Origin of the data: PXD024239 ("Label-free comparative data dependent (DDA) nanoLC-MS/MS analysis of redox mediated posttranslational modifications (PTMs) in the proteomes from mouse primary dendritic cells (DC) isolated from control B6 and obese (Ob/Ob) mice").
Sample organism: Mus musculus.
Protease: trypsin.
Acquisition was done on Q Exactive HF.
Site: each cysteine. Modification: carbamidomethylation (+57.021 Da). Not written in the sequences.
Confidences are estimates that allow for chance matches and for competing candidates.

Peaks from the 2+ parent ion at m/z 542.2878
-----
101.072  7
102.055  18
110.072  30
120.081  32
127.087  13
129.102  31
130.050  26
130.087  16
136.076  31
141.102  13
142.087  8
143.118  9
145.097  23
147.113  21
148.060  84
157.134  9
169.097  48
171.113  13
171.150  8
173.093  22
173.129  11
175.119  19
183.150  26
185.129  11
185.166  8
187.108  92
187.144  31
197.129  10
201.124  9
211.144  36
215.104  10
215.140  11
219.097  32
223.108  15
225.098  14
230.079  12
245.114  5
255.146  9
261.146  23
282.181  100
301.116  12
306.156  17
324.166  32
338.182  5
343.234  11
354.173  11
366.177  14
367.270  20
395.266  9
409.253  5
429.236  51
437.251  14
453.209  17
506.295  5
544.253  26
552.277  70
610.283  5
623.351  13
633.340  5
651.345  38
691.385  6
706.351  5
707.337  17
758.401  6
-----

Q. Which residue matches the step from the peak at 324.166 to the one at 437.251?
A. It works out to 113.085, which fits leucine or isoleucine (L/I) (residue mass 113.084).

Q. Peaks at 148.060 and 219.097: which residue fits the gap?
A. Spacing 71.037 -> alanine (A), residue mass 71.037.

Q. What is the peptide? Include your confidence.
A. VSHIDVITAE [99%]

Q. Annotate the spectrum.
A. 102.055 Imm-E, 110.072 Imm-H, 130.050 y1-H2O, 148.060 y1, 169.097 b2-H2O, 187.108 b2, 219.097 y2, 306.156 b3-H2O, 324.166 b3, 338.182 SHI internal, 366.177 HID internal, 409.253 a4, 429.236 DVIT internal, 437.251 b4, 453.209 SHID internal, 552.277 b5, 623.351 a6, 633.340 b6-H2O, 651.345 b6